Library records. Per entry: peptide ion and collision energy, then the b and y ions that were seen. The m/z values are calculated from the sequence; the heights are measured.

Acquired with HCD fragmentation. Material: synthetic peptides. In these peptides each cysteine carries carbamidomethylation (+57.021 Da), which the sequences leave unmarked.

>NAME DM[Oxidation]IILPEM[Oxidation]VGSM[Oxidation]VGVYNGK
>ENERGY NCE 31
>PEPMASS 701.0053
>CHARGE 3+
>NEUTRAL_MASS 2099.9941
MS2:
147.1128|71 = y1
204.1343|20 = y2
241.1239|8 = y4^2
263.0696|100 = b2
318.1772|15 = y3
376.1537|98 = b3
481.2405|55 = y4
489.2378|93 = b4
514.2475|3 = y10^2
563.7817|2 = y11^2
580.3090|10 = y5
602.3218|24 = b5
637.3304|48 = y6
699.3746|1 = b6
736.3988|20 = y7
750.3471|11 = y14^2
828.4172|17 = b7
883.4342|10 = y8
970.4662|20 = y9
975.4526|1 = b8
993.4908|11 = y18^2
1027.4877|18 = y10
1126.5562|23 = y11
1499.6869|1 = y14
//

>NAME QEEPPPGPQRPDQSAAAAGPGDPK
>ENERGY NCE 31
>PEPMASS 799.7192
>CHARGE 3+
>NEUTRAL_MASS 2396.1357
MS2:
147.1128|5 = y1
180.0999|1 = y3^2
244.1656|100 = y2
258.1085|22 = b2
356.6848|1 = y8^2
387.1510|21 = b3
416.2140|1 = y4
484.2038|1 = b4
513.2667|7 = y5
535.2673|1 = y12^2
570.2882|8 = y6
581.2566|1 = b5
607.3016|1 = b11^2
641.3253|5 = y7
712.3624|3 = y8
719.3577|1 = y15^2
735.3308|1 = b7
783.3870|6 = y16^2
783.3995|6 = y9
831.9133|3 = y17^2
843.3975|1 = b16^2
854.4366|1 = y10
860.4241|2 = y18^2
878.9161|1 = b17^2
908.9504|18 = y19^2
914.4346|1 = b18^2
941.4687|1 = y11
957.4769|23 = y20^2
1006.0032|29 = y21^2
1019.9825|1 = b21^2
1069.5272|10 = y12
1070.5245|6 = y22^2
1077.4960|1 = b22^2
1281.6069|1 = y14
1719.8409|1 = y18
1816.8937|1 = y19
//

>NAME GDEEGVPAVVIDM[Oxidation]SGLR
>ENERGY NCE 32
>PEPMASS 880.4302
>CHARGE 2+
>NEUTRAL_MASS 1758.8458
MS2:
173.0557|11 = b2
175.1190|9 = y1
288.2030|1 = y2
302.0983|11 = b3
345.2245|1 = y3
431.1409|8 = b4
432.2565|2 = y4
453.7393|1 = y8^2
488.1623|11 = b5
538.7921|1 = y10^2
579.2919|9 = y5
587.2308|13 = b6
587.3184|13 = y11^2
636.8527|1 = y12^2
684.2835|1 = b7
694.3188|8 = y6
755.3206|2 = b8
807.4029|14 = y7
854.3890|3 = b9
906.4713|18 = y8
953.4575|1 = b10
1005.5397|8 = y9
1076.5769|4 = y10
1173.6296|100 = y11
1272.6980|1 = y12
1328.6039|1 = b13
1329.7195|3 = y13
1458.7621|1 = y14
1585.7415|1 = b16
//

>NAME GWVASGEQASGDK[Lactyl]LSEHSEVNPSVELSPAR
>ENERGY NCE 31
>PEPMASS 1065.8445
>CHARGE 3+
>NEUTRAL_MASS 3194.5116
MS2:
172.1080|2 = y3^2
175.1190|16 = y1
215.6241|1 = y4^2
244.1080|100 = b2
343.1765|70 = b3
414.2136|11 = b4
430.2408|9 = y4
478.2640|2 = y9^2
501.2456|15 = b5
543.3250|11 = y5
672.3675|19 = y6
673.3046|1 = b13^2
687.3097|9 = b7
761.3864|4 = y14^2
771.4359|2 = y7
815.3682|6 = b8
858.4680|2 = y8
869.4238|6 = y16^2
886.4053|5 = b9
906.4134|2 = b17^2
949.9294|1 = b18^2
955.5208|19 = y9
973.4374|4 = b10
1026.0238|9 = y18^2
1063.9849|1 = b20^2
1069.5636|17 = y10
1112.0480|18 = y20^2
1155.5641|34 = y21^2
1168.6321|11 = y11
1191.0826|18 = y22^2
1255.1119|15 = y23^2
1297.6747|4 = y12
1319.6332|5 = y24^2
1348.1439|41 = y25^2
1391.6599|45 = y26^2
1427.1624|43 = b27^2
1427.1785|43 = y27^2
1545.7180|1 = b15
1650.8082|1 = y15
1737.8402|5 = y16
1850.9243|2 = y17
//

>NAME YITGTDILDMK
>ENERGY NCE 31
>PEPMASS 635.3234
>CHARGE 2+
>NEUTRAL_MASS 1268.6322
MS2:
147.1128|17 = y1
277.1547|47 = b2
278.1533|35 = y2
310.1778|1 = y5^2
378.2024|6 = b3
393.1802|23 = y3
418.2151|1 = y7^2
435.2238|4 = b4
497.2497|2 = y9^2
506.2643|29 = y4
619.3484|16 = y5
734.3753|8 = y6
764.3825|5 = b7
835.4230|10 = y7
877.4666|1 = b8
892.4445|26 = y8
993.4921|100 = y9
1106.5762|6 = y10
1123.5339|1 = b10
//

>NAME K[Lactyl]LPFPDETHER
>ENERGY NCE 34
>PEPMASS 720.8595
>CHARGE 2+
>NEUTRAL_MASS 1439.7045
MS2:
175.1190|12 = y1
304.1616|3 = y2
314.2074|19 = b2
411.2602|4 = b3
441.2205|4 = y3
442.1989|29 = y7^2
515.7331|10 = y8^2
542.2681|5 = y4
564.2595|9 = y9^2
671.3107|19 = y5
786.3376|7 = y6
883.3904|74 = y7
1030.4589|9 = y8
1127.5116|100 = y9
1240.5957|4 = y10
//

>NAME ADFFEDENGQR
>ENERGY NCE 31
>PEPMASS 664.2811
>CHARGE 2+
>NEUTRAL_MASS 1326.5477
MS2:
175.1190|24 = y1
187.0713|19 = b2
303.1775|4 = y2
334.1397|37 = b3
360.1990|16 = y3
424.1807|3 = y7^2
474.2419|25 = y4
481.2082|3 = b4
497.7149|4 = y8^2
571.2491|2 = y9^2
603.2845|28 = y5
610.2507|2 = b5
628.7626|1 = y10^2
718.3115|62 = y6
847.3541|100 = y7
854.3203|1 = b7
968.3632|1 = b8
994.4225|53 = y8
1141.4908|11 = y9
1256.5178|1 = y10
//

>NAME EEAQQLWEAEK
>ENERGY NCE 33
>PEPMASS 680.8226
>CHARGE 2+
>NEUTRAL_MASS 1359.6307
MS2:
147.1128|73 = y1
259.0925|42 = b2
276.1554|22 = y2
330.1296|9 = b3
347.1925|62 = y3
388.2029|2 = y6^2
458.1881|16 = b4
476.2351|61 = y4
586.2467|3 = b5
616.3013|3 = y10^2
662.3144|100 = y5
699.3308|4 = b6
775.3985|75 = y6
903.4570|57 = y7
1031.5156|19 = y8
1102.5527|42 = y9
1214.5323|4 = b10
//

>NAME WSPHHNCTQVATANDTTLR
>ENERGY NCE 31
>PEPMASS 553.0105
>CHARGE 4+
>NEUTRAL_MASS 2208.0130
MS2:
175.1190|55 = y1
245.6528|4 = y4^2
274.1186|33 = b2
288.2030|33 = y2
323.1483|1 = b5^2
360.1878|3 = y6^2
371.1714|10 = b3
389.2507|45 = y3
446.2302|4 = y8^2
460.1850|11 = b7^2
490.2984|70 = y4
508.2303|13 = b4
510.7089|21 = b8^2
535.5723|1 = b14^3
574.7382|100 = b9^2
605.3253|49 = y5
624.2723|49 = b10^2
659.7909|26 = b11^2
710.3148|7 = b12^2
719.3682|96 = y6
745.8333|1 = b13^2
759.3322|2 = b6
790.4053|30 = y7
802.8548|1 = b14^2
891.4531|19 = y8
919.3628|1 = b7
919.9318|1 = y16^2
961.4160|1 = b17^2
962.4902|7 = y9
968.4581|2 = y17^2
1020.4105|6 = b8
1148.4690|7 = b9
//

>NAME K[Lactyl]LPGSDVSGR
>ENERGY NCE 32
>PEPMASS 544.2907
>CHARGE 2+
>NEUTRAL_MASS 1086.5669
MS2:
175.1190|20 = y1
232.1404|2 = y2
314.2074|19 = b2
319.1725|2 = y3
387.6907|34 = y8^2
418.2408|8 = y4
444.2327|3 = y9^2
468.2816|3 = b4
533.2678|2 = y5
620.2998|4 = y6
677.3213|9 = y7
769.4091|1 = b7
774.3741|100 = y8
856.4411|1 = b8
887.4581|4 = y9
//

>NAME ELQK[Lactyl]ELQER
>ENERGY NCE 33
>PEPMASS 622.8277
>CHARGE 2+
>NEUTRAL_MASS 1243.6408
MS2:
175.1190|43 = y1
243.1339|8 = b2
304.1616|23 = y2
371.1925|7 = b3
432.2201|43 = y3
437.7351|6 = y6^2
501.7644|9 = y7^2
545.3042|60 = y4
558.3064|1 = y8^2
571.3086|5 = b4
674.3468|100 = y5
700.3512|2 = b5
874.4629|99 = y6
941.4938|2 = b7
1002.5214|49 = y7
//

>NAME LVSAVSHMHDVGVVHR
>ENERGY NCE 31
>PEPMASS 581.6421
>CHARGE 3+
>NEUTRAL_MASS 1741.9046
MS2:
175.1190|41 = y1
213.1598|31 = b2
284.1717|2 = y5^2
312.1779|12 = y2
333.7059|1 = y6^2
371.2289|4 = b4
411.2463|6 = y3
459.7488|1 = y8^2
510.3147|4 = y4
525.2691|11 = y9^2
539.2609|5 = b10^2
567.3362|13 = y5
593.7985|13 = y10^2
637.3146|25 = y11^2
666.4045|8 = y6
666.8401|3 = b13^2
686.8488|13 = y12^2
722.3673|22 = y13^2
765.8834|100 = y14^2
781.4315|12 = y7
784.9037|1 = b15^2
815.4175|27 = y15^2
918.4904|25 = y8
962.4877|1 = b9
1049.5309|24 = y9
1186.5898|1 = y10
1273.6218|3 = y11
//